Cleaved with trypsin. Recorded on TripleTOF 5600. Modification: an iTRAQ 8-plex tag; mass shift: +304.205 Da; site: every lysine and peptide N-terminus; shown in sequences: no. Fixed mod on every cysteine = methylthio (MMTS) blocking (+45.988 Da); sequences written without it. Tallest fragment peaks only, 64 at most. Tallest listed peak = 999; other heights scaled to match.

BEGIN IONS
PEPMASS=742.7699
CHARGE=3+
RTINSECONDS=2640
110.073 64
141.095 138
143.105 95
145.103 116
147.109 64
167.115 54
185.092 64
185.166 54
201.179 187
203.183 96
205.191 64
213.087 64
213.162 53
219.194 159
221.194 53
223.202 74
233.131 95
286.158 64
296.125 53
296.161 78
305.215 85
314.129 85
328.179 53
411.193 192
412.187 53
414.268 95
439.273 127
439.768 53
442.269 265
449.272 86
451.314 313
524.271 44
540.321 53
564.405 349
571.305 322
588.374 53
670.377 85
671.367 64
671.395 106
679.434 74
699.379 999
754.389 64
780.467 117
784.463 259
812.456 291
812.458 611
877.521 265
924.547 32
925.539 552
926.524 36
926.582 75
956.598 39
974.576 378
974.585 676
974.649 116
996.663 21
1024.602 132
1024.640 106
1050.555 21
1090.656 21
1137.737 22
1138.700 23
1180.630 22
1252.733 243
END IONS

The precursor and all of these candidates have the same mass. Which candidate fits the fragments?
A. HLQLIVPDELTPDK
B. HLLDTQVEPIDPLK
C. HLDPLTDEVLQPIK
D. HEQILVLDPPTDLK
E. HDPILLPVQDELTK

Choose D, HEQILVLDPPTDLK. The number of matched b and y ions is 4 for A, 3 for B, 4 for C, 15 for D and 3 for E.

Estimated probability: 0.99
Fragment assignments: immonium H at 110.073, int. DP-CO at 185.092, int. DP at 213.087, b2++ at 286.158, int. PPT at 296.161, cleaved tag at 305.215, y5++ at 439.273, b1 at 442.269, y1 at 451.314, int. PPTDL at 524.271, y2 at 564.405, b2 at 571.305, a3 at 671.367, y3 at 679.434, b3 at 699.379, y4 at 780.467, a4 at 784.463, b4 at 812.456, y5 at 877.521, b5 at 925.539, y6 at 974.585, b6 at 1024.602, b8 at 1252.733